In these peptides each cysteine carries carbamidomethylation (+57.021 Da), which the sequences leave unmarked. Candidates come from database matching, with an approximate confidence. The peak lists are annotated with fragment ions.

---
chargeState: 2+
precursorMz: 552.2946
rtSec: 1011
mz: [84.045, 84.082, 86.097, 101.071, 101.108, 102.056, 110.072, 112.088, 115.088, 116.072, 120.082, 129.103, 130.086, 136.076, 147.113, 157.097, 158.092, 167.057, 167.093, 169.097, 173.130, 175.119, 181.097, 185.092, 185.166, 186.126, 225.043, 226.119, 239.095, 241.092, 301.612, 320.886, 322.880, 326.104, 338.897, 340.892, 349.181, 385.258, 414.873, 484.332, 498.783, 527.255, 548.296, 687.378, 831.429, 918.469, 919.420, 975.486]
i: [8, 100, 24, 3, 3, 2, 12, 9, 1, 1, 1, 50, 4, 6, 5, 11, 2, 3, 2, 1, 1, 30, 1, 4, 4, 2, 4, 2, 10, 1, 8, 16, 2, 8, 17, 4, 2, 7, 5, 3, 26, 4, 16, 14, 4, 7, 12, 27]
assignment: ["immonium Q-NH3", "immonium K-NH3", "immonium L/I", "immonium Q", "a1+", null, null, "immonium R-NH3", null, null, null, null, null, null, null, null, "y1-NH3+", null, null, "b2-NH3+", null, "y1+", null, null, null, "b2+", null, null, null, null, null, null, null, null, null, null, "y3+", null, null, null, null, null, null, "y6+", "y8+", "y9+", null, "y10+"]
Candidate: KGSGSPQISSR
Match confidence: 99%
Molecular formula: C44H78N16O17
Calculated monoisotopic mass: 1102.5731 Da
Precursor mass error: +1.4 ppm
Matched intensity: 48%
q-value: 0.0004
Neutral mass: 1102.575 Da

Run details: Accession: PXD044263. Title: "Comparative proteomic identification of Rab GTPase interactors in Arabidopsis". The biological material was derived from Arabidopsis thaliana. The digest was prepared with trypsin. Acquisition was done on Q Exactive.